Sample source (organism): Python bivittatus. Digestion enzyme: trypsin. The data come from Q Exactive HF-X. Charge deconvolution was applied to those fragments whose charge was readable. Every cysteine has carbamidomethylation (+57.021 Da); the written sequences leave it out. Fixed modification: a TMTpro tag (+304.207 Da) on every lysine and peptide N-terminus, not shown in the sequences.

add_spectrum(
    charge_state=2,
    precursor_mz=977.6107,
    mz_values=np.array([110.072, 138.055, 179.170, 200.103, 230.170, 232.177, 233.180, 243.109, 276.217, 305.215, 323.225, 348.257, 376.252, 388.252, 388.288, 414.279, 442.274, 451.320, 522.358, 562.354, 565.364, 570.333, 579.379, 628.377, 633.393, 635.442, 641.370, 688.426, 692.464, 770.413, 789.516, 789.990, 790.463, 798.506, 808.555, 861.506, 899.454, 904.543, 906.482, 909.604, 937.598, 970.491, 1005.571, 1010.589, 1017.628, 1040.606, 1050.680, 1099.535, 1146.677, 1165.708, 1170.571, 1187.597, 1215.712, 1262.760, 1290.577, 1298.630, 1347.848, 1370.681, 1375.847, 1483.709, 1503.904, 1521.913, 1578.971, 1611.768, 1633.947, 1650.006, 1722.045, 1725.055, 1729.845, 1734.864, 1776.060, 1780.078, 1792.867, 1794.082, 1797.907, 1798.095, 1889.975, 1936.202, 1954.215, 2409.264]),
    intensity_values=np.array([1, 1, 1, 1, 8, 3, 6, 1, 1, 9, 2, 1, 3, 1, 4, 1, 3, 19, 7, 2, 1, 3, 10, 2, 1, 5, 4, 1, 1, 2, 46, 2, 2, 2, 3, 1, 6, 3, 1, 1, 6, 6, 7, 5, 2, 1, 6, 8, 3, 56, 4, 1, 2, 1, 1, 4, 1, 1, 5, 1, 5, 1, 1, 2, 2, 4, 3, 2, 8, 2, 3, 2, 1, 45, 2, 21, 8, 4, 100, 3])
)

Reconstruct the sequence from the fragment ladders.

From precursor m/z 977.6107 and charge 2+, the neutral mass comes to 1953.207 Da.

From the C-terminus, the y series, with water plus one proton (19.018) as its origin:
y1 451.320: +432.302 = K(+304.21)
y2 579.379: +128.059 = Q
y3 692.464: +113.085 = L/I
y4 789.516: +97.052 = P
y5 904.543: +115.027 = D
y6 1017.628: +113.085 = L/I
y7 1146.677: +129.049 = E
y8 1578.971: +432.294 = K(+304.21)
The last y ion falls 375.24 short of MH+, which corresponds to A with the terminal +304.21

b ladder as read from the N-terminus, with a proton (1.007) as the base:
b1 376.252: +375.245 = A with the terminal +304.21
b2 808.555: +432.303 = K(+304.21)
b3 937.598: +129.043 = E
b4 1050.680: +113.082 = L/I
b5 1165.708: +115.028 = D
b6 1262.760: +97.052 = P
b7 1375.847: +113.087 = L/I
b8 1503.904: +128.057 = Q
Between the last b ion and the whole peptide (MH+ - H2O): 432.30 = K(+304.21)

For the matched peptide, AKELDPIQK, the calculated mass is 1953.208 Da. The steps do not tell L from I, so the letters chosen there are not shown by the ladders.

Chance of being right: 0.99
Annotation:
305.22	tag ion
348.26	a1
376.25	b1
451.32	y1
562.35	y2-NH3
579.38	y2
688.43	b7++
692.46	y3
789.52	y4
789.99	y8++
790.46	internal-KELD
808.56	b2
904.54	y5
909.60	a3
937.60	b3
1017.63	y6
1050.68	b4
1146.68	y7
1165.71	b5
1262.76	b6
1347.85	a7
1375.85	b7
1503.90	b8
1578.97	y8
1954.22	p